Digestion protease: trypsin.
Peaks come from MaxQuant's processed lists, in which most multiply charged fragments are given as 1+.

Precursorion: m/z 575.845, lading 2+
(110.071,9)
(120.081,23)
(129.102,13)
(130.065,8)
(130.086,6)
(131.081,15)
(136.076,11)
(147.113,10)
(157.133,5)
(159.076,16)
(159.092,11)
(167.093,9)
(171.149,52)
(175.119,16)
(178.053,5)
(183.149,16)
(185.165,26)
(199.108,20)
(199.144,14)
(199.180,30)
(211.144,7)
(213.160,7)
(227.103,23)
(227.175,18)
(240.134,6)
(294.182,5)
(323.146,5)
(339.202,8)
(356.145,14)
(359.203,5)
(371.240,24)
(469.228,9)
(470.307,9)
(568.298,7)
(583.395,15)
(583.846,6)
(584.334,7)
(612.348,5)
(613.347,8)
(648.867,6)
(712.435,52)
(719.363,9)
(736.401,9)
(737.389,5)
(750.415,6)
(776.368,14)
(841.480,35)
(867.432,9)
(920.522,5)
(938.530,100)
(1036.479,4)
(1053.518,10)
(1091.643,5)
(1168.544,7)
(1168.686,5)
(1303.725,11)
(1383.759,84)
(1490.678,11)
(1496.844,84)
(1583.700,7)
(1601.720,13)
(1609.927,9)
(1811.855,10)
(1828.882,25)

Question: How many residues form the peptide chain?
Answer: It has 10 residues.

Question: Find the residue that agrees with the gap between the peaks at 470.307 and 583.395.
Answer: The match is leucine or isoleucine (L/I): gap 113.088, residue mass 113.084.

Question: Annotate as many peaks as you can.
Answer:
175.119,y1 +R
371.240,y3 +PV
470.307,y4 +V
583.395,y5 +L
712.435,y6 +E
841.480,y7 +E
938.530,y8 +P
213.160,b2 +LV
568.298,b5 +PEE
920.522,y8-H2O
185.165,a2
356.145,int. PEE
469.228,int. PEEL

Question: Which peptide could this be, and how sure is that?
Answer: LVPEELVPVR
Match confidence: 99%
Competing matches: none

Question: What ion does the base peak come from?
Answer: m/z: 938.530 | Ion: y8 | Description: the last 8 residues (PEELVPVR), charge 1+